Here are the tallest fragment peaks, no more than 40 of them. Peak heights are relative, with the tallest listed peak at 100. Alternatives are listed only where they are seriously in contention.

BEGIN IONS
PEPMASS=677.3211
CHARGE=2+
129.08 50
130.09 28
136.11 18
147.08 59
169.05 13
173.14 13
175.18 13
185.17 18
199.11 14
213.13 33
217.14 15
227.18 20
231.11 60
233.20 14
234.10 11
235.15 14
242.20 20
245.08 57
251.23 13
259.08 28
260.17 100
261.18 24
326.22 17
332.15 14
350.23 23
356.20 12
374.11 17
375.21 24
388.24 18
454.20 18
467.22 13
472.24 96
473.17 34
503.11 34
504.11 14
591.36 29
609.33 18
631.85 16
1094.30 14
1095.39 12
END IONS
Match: [-17.0265]-QFEDELHPDLK (0.99)
PTMs: ammonia loss on the N-terminus; Monoisotopic mass: 1352.6248 Da; Bond coverage: 8 of 10; Taxon: Mus musculus
What each peak is: {"129.08": "y1-18", "147.08": "y1", "231.11": "a2", "242.20": "y2-18", "259.08": "b2", "260.17": "y2", "375.21": "y3", "388.24": "b3", "454.20": "y4-18", "472.24": "y4", "473.17": "y4+i", "503.11": "b4", "504.11": "b4+i", "591.36": "y5-18", "609.33": "y5", "1094.30": "b9", "1095.39": "b9+i"}

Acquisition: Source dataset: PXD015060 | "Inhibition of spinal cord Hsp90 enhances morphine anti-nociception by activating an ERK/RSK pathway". The sample was obtained from Mus musculus. Measured on Orbitrap Fusion Lumos. Fragments were measured at unit resolution, so match them within 0.5 m/z.